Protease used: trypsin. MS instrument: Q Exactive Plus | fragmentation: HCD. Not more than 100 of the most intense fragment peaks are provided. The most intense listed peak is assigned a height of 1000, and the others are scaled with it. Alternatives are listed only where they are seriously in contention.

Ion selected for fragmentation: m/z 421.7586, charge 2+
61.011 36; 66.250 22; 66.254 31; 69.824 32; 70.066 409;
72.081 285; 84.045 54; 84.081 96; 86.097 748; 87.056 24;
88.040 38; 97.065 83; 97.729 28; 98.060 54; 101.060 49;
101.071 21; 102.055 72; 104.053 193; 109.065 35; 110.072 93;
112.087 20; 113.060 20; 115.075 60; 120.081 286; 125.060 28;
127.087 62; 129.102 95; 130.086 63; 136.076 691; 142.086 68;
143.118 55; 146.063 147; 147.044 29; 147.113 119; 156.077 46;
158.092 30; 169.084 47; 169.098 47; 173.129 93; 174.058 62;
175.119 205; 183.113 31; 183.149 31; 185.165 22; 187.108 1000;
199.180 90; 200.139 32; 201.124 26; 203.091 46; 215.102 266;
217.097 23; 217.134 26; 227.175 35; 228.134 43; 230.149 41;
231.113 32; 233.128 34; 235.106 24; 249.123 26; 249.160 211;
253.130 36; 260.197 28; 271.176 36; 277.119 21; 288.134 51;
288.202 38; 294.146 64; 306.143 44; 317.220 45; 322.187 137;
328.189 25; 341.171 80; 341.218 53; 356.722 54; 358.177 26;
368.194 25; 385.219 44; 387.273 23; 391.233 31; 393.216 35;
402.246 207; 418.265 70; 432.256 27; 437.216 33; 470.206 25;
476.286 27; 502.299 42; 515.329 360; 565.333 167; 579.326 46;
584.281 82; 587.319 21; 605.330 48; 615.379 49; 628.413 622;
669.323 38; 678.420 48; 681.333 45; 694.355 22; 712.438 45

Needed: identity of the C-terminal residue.
Residue: arginine (R).

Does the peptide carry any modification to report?
No modification to report.

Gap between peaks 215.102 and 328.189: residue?
It works out to 113.087, which fits leucine or isoleucine (L/I) (residue mass 113.084).

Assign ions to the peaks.
imm(V) (72.08), imm(L/I) (86.10), imm(N) (87.06), a1 (88.04), imm(R-NH3) (112.09), y1-NH3 (158.09), y1 (175.12), a2 (187.11), int. LL-CO (199.18), int. LN-CO (200.14), b2 (215.10), int. LL (227.18), int. LN (228.13), y2-NH3 (271.18), y2 (288.20), b3 (328.19), int. LLN (341.22), y3-NH3 (385.22), y3 (402.25), y4 (515.33), y5 (628.41)

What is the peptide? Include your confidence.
{"DVLLNLR": "probable, 95%"}

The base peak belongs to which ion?
The annotation at m/z 187.108 is a2, which stands for the first 2 residues (DV), charge 1+, minus CO.

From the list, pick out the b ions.
b2 and b3.